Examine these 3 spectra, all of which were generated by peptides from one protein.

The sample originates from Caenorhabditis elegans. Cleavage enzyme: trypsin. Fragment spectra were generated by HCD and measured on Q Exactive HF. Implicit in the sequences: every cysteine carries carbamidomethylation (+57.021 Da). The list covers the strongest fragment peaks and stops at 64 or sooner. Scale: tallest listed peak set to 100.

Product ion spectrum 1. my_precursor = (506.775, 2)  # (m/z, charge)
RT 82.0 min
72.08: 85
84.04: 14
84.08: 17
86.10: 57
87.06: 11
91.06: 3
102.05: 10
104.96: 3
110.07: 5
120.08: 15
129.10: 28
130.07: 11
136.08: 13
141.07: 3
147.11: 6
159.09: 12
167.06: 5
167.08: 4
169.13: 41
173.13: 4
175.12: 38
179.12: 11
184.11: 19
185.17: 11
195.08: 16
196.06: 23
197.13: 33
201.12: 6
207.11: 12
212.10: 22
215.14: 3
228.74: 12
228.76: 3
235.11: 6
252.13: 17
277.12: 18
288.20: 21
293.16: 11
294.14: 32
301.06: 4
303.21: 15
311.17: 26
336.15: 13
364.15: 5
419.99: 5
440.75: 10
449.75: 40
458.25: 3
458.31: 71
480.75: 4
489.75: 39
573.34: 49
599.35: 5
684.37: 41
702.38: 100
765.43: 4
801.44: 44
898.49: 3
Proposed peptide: NPVEDGILR (99%)
What each peak is:
175.12,y1
288.20,y2
458.31,y4
573.34,y5
702.38,y6
801.44,y7
449.75,y8²⁺
212.10,b2
311.17,b3
684.37,y6-H2O
440.75,y8-H2O²⁺
195.08,b2-NH3
293.16,b3-H2O
294.14,b3-NH3
87.06,a1
184.11,a2
169.13,PV-CO internal
197.13,PV internal
72.08,imm V
84.04,imm E-H2O
86.10,imm L/I
102.05,imm E

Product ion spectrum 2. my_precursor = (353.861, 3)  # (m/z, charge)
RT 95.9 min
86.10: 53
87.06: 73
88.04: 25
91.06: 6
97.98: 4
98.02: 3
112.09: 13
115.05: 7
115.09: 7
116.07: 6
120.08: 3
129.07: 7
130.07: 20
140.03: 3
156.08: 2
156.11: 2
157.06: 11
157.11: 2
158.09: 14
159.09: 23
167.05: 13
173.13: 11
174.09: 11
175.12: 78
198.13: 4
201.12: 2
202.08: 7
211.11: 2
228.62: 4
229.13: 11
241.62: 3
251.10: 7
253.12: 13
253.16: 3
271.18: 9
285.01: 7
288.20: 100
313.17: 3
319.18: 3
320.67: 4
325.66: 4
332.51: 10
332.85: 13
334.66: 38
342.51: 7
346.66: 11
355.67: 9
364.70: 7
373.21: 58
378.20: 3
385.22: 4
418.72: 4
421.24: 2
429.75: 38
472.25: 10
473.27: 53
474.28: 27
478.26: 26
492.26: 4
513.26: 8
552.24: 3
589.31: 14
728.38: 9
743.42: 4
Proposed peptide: NSLRDWLR (99%)
What each peak is:
175.12,y1
288.20,y2
474.28,y3
589.31,y4
373.21,y5²⁺
429.75,y6²⁺
473.27,y7²⁺
202.08,b2
157.11,y1-H2O
158.09,y1-NH3
271.18,y2-NH3
229.13,y3-NH3²⁺
728.38,y5-NH3
364.70,y5-NH3²⁺
421.24,y6-NH3²⁺
87.06,a1
174.09,a2
173.13,SL-CO internal
201.12,SL internal
385.22,LRD internal
472.25,SLRD internal
86.10,imm L/I
88.04,imm D
112.09,imm R-NH3
159.09,imm W

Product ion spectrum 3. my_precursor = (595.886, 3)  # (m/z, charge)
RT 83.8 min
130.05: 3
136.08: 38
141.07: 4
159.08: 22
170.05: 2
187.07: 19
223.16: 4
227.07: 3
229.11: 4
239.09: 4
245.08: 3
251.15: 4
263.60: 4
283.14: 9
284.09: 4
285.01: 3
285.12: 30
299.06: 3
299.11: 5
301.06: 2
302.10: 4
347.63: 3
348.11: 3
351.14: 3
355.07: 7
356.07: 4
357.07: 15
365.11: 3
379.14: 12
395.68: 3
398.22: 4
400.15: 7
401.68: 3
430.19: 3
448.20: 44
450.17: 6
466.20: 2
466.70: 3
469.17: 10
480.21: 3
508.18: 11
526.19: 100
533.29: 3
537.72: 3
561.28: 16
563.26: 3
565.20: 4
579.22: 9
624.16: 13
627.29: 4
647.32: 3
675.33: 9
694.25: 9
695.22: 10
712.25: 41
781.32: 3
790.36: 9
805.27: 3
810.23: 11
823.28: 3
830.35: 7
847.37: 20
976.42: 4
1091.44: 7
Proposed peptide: YFHINDGEDAGS(ph)DHE (99%)
What each peak is:
285.12,y2
400.15,y3
624.16,y5
348.11,y6²⁺
810.23,y7
448.20,b3
561.28,b4
675.33,b5
790.36,b6
395.68,b6²⁺
847.37,b7
976.42,b8
1091.44,b9
130.05,y1-H2O
469.17,y4-H3PO4
526.19,y5-H3PO4
263.60,y5-H3PO4²⁺
299.11,y6-H3PO4²⁺
712.25,y7-H3PO4
430.19,b3-H2O
830.35,b7-NH3
537.72,b9-NH3²⁺
283.14,a2
533.29,a4
159.08,GE-CO internal
187.07,GE internal
223.16,HI-CO internal
227.07,ED-H2O internal
245.08,ED internal
251.15,HI internal
284.09,DGE-H2O internal
302.10,DGE internal
398.22,FHI internal
136.08,imm Y

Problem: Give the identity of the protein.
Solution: Large ribosomal subunit protein eL22 (rpl-22, P52819).

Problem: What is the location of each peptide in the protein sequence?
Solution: NPVEDGILR (29-37), NSLRDWLR (96-103), YFHINDGEDAGSDHE (116-130).

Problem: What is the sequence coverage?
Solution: 32 of 130 residues; coverage 25%.